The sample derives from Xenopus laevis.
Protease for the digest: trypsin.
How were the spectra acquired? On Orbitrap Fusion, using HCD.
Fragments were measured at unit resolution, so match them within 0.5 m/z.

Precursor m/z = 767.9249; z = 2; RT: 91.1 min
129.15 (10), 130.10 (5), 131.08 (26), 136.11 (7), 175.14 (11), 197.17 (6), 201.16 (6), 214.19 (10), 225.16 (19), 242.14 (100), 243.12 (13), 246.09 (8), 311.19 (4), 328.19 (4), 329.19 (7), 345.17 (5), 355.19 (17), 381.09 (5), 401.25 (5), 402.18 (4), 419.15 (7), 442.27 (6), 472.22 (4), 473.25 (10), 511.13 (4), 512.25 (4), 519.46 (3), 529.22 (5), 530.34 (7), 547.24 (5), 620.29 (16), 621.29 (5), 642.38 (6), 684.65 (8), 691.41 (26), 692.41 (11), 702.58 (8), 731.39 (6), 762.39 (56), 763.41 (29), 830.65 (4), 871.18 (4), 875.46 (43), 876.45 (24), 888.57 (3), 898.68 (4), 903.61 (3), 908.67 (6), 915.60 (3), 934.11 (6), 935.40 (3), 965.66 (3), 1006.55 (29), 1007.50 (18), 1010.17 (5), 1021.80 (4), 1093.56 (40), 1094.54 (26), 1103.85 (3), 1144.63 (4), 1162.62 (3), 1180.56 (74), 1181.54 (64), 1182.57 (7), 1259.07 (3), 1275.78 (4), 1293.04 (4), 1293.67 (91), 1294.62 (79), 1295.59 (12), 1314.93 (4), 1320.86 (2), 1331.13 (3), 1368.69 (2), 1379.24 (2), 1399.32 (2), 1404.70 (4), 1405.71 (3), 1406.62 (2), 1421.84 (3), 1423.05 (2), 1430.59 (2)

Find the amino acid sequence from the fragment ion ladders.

Precursor m/z = 767.9249, charge = 2+, neutral mass = 1533.835 Da.

y ladder from the C-terminus, baseline water + proton = 19.018:
y1 175.14: +156.12 = R
y2 246.09: +70.95 = A
y3 345.17: +99.08 = V
y4 473.25: +128.08 = K/Q
y5 620.29: +147.04 = F
y6 691.41: +71.12 = A
y7 762.39: +70.98 = A
y8 875.46: +113.07 = L/I
y9 1006.55: +131.09 = M
y10 1093.56: +87.01 = S
y11 1180.56: +87.00 = S
y12 1293.67: +113.11 = L/I
y13 1421.84: +128.17 = K/Q
MH+ - last y ion: 113.00 = L/I

Starting from a proton (1.007), the b series reads from the N-terminus:
b2 242.14: +241.13 = a gap that could be K/Q + L/I
b3 355.19: +113.05 = L/I
b4 442.27: +87.08 = S
b5 529.22: +86.95 = S
b(n) 915.60: +386.38 = a gap, left open

We match the spectrum to IQLSSMIAAFQVAR, calculated mass 1533.834 Da. The ladders do not distinguish L from I or K from Q.

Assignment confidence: 0.99
Identified fragments:
175.14 y_1
214.19 a_2
225.16 b_2-NH3
242.14 b_2
246.09 y_2
328.19 y_3-NH3
345.17 y_3
355.19 b_3
442.27 b_4
473.25 y_4
512.25 b_5-NH3
529.22 b_5
547.24 y_10 2+
620.29 y_5
621.29 y_5 iso1
642.38 b_6-H2O
691.41 y_6
692.41 y_6 iso1
702.58 y_13-H2O 2+
762.39 y_7
763.41 y_7 iso1
875.46 y_8
876.45 y_8 iso1
915.60 b_9
1006.55 y_9
1007.50 y_9 iso1
1093.56 y_10
1094.54 y_10 iso1
1180.56 y_11
1181.54 y_11 iso1
1275.78 y_12-H2O
1293.67 y_12
1294.62 y_12 iso1
1404.70 y_13-NH3
1405.71 y_13-NH3 iso1
1421.84 y_13